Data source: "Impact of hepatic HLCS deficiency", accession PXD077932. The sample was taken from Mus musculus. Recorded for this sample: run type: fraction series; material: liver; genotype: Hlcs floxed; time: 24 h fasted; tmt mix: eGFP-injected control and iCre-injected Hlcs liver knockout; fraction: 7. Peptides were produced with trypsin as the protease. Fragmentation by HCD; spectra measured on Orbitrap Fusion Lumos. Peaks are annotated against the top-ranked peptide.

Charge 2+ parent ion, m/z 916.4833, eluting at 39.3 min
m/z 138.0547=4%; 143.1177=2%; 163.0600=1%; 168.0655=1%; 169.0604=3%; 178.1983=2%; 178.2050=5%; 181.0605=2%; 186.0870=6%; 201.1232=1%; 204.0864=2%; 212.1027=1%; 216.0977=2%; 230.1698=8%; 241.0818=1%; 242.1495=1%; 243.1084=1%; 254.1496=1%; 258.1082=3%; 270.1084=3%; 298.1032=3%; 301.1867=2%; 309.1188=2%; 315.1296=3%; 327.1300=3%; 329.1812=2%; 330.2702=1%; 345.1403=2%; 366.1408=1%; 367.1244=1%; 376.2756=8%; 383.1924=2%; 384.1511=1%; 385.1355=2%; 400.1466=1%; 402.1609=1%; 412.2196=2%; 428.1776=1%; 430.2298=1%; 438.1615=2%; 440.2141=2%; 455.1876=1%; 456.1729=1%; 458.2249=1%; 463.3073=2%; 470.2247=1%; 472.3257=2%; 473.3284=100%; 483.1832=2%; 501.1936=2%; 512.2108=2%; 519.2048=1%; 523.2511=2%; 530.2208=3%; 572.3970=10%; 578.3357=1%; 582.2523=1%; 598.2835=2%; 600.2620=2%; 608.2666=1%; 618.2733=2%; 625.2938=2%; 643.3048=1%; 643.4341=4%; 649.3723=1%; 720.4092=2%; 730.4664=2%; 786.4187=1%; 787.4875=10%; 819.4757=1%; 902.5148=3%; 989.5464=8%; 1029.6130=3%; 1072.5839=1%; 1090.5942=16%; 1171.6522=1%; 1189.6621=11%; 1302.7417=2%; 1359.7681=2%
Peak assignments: y1+ (376.2756), y2+ (473.3284), y3+ (572.3970), y4+ (643.4341), y5+ (730.4664), y6+ (787.4875), y7+ (902.5148), y8+ (989.5464), y9+ (1090.5942), y10+ (1189.6621), y11+ (1302.7417), y12+ (1359.7681), b2+ (186.0870), b3+ (315.1296), b4+ (402.1609), b6+ (530.2208), b7+ (643.3048), y9-H2O+ (1072.5839), y10-H2O+ (1171.6522), b2-NH3+ (169.0604), b3-NH3+ (298.1032), b4-H2O+ (384.1511), b4-NH3+ (385.1355), b5-H2O+ (455.1876), b5-NH3+ (456.1729), b6-H2O+ (512.2108), b7-H2O+ (625.2938), VT internal (201.1232), SAG internal (216.0977), AGI internal (242.1495), QE internal (258.1082), QES-H2O internal (327.1300), SAGI internal (329.1812), QES internal (345.1403), whole tag (230.1698)
Putative peptide: GQESAGIVTSDGSAVPK[TMT6plex]
Match confidence: confident, 99%
Chemical formula: C74[13C]4H131N20[15N]O29
Monoisotopic mass: 1830.9526 Da
Precursor error: -0.3 ppm
Cleavages seen: 15 of 16
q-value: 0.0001
From protein: Amidophosphoribosyltransferase (Ppat, Q8CIH9)
Measured neutral mass: 1830.952 Da
Order not fixed by the main ion series: G1-Q2